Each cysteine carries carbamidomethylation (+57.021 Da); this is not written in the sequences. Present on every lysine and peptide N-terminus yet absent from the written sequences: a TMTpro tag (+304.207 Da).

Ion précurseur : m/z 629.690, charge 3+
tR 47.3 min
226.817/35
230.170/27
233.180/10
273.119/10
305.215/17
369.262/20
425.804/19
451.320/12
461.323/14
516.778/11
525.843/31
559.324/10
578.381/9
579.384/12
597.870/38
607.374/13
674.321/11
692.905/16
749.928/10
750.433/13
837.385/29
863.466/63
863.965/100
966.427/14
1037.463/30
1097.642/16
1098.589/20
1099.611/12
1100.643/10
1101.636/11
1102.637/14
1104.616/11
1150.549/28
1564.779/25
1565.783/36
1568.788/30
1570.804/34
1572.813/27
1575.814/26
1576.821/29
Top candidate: KLAEYGNNVDR (prob. 99%)
Molecular formula: C70[13C]14H137N19[15N]4O25
Calculated monoisotopic mass: 1886.0507 Da
Share of listed intensity explained: 31%
Backbone bonds with an ion: 7 of 10
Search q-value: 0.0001
Protein: HPt domain-containing protein (Bd1818, Q6MM29)
Residues: 50-60
Organism: Bdellovibrio bacteriovorus
Neutral mass: 1886.048 Da
Order taken from the database: G6-N7, V9-R11
Peak labels: 525.843 [b4^2+]; 1037.463 [y9]; 837.385 [y7]; 1150.549 [y10]; 369.262 [b1^2+]; 425.804 [b2^2+]; 305.215 [tag ion]; 692.905 [b7^2+]; 461.323 [b3^2+]; 966.427 [y8]; 750.433 [b8^2+ iso1]; 607.374 [b5^2+]; 674.321 [y6]; 273.119 [y2-17]; 749.928 [b8^2+]

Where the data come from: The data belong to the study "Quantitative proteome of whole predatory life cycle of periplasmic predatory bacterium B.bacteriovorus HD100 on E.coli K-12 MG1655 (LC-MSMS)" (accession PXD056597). Species sampled: Bdellovibrio bacteriovorus HD100. Experimental condition: strain: HD100 and K-12 MG1655; material: cell pellet; genotype: wild type; medium: Ca/HEPES buffer. Proteins were digested with trypsin. The measurements were made on Orbitrap Fusion Lumos.